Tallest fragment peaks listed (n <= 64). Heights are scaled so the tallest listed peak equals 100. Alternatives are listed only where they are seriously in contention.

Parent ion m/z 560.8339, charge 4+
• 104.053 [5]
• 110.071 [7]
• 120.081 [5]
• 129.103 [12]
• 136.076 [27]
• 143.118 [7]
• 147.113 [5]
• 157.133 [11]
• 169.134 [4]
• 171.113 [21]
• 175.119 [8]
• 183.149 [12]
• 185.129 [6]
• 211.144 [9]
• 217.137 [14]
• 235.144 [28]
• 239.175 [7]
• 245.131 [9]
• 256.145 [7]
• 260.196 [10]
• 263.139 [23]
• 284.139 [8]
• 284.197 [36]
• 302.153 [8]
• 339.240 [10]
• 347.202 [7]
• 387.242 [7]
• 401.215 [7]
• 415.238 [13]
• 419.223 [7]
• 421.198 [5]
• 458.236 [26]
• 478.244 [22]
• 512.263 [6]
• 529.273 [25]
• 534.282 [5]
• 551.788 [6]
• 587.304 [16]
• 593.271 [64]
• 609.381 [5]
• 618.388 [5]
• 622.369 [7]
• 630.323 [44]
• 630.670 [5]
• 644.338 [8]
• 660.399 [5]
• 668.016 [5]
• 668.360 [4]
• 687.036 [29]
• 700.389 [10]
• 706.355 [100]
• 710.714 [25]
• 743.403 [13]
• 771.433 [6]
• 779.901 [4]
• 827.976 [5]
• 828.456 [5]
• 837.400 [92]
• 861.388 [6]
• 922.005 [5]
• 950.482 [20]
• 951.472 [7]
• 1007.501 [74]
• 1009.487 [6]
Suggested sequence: YVIPIIDKKVNLTITAGPER
Assignment confidence: almost certain, 99%
Next best: none found
Modified residues: none
Calculated monoisotopic mass: 2239.2940 Da
Explained intensity: 23%
Bond coverage: 10 of 19
Organism: Akkermansia muciniphila
Ion assignments:
y1 175.119
y3 401.215
y4 458.236
y5 529.273
y6 630.323
y7 743.403
y14 2+ 771.433
y15 2+ 827.976
y17 3+ 622.369
b2 263.139
b2-H2O 245.131
a2 235.144
immonium Y 136.076
Probably co-isolated: IGLMLDMTAR, 2+, precursor 560.80. Ions: b2 171.113, b3 284.197, y3 347.202, b4 415.238, y4 478.244, y5 593.271, y6 706.355, y7 837.400, y8 950.482, y9 1007.501

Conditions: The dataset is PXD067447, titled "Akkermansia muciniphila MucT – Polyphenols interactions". Sample origin: Akkermansia muciniphila ATCC BAA-835. Experimental condition: strain: MucT (ATCC BAA-835); material: cells; medium: basal medium; treatment: vehicle control; time: 21 h. Protein cleavage by trypsin. Instrument used: Orbitrap Exploris 480. Fragmentation used: HCD.